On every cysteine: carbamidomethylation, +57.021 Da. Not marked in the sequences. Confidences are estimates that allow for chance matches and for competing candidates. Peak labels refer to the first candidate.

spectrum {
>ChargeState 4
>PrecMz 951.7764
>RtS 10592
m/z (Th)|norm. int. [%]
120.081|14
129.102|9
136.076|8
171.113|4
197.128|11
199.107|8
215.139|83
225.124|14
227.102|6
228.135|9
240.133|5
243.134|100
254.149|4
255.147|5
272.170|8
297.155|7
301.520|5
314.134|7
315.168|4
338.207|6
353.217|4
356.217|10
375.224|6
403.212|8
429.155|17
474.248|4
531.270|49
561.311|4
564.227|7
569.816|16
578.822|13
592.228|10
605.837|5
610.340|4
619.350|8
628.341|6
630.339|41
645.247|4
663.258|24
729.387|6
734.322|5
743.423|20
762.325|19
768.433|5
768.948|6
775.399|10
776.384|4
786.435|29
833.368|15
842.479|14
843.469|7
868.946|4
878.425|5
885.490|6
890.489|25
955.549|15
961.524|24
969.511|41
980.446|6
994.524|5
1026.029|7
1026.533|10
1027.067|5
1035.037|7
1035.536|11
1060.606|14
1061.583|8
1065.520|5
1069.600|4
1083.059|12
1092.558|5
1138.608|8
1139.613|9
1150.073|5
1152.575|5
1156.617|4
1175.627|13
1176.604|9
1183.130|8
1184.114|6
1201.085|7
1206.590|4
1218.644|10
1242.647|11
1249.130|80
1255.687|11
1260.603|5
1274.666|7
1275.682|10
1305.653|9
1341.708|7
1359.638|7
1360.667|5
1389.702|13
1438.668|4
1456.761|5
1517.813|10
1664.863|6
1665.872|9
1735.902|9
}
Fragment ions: 375.224: y3 +LDK, 786.435: y7, 885.490: y8 +V, 1242.647: y12, 1456.761: y14 +DV, 969.511: y19^2, 1083.059: y21^2 +NL, 1139.613: y22^2 +L, 1183.130: y23^2 +S, 1218.644: y24^2 +A, 628.341: b5, 729.387: b6 +T, 842.479: b7 +L, 955.549: b8 +L, 1069.600: b9 +N, 1156.617: b10 +S, 578.822: b10^2, 1255.687: b11 +V, 1665.872: b32^2, 129.102: y1-18, 768.433: y7-18, 255.147: b4-18^2, 610.340: b5-18, 1138.608: b10-18, 569.816: b10-18^2, 619.350: b11-18^2, 240.133: int(PAA), 297.155: int(LNS-18), 315.168: int(LNS), 353.217: int(LPAA)
Assignment: LREQTTLLNSVLASLNLPAALEDVGGDKVPQSVLDK (confidence 0.99)
Formula: C166H283N45O56 | Theoretical neutral mass: 3803.0680 Da | Share of listed intensity explained: 24% | Protein: ALIX V-shaped domain-containing protein (DPMN_056792, A0A9D4HTJ0) | Position in protein: 48-83 | Order not fixed by the main ion series: L1-T5, N16-L17, P18-E22, D23-V24, G25-K28, P30-S32, L34-K36

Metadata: organism=Dreissena rostriformis bugensis. The sample: material: digestive gland. Digestion of the proteins employed trypsin. Spectra from Q Exactive HF-X.